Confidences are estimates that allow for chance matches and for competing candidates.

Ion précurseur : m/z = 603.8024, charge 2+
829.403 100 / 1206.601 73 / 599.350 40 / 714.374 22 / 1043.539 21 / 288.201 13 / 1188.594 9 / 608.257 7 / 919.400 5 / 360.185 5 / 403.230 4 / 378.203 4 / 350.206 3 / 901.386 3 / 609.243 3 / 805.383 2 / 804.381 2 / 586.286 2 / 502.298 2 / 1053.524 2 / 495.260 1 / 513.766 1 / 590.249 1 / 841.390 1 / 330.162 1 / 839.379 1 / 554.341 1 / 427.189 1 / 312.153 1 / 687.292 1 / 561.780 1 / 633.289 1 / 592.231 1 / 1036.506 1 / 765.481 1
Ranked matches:
* YK(+86.04)DDPVDLR: 90%
Molecular formula: C53H83N13O19
Bonds covered: 7 of 8
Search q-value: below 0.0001
Order not shown by the fragments: L8-R9
Peaks accounted for: y7 at 829.403; parent at 1206.601; y5 at 599.350; y6 at 714.374; y8 at 1043.539; y2 at 288.201; b4 at 608.257; b7 at 919.400; b2-H2O at 360.185; y3 at 403.230; b2 at 378.203; a2 at 350.206; b7-H2O at 901.386; b6 at 804.381; y4 at 502.298; y8-NH3 2+ at 513.766; b4-H2O at 590.249; int DPV at 312.153; b5-H2O at 687.292

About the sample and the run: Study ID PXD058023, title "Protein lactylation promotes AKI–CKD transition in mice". Species of origin: Mus musculus. The study asks whether protein lactylation drives the transition from acute kidney injury to chronic kidney disease in mice. Severe and moderate ischemic AKI models (35 or 25 min bilateral renal ischemia) were compared, and the lactylome of kidney tissue was profiled over time after injury. Sample conditions: material: kidney. The peptides come from proteins digested with trypsin. Data were collected on timsTOF Pro. Note that fragments of known charge are reported as if singly charged.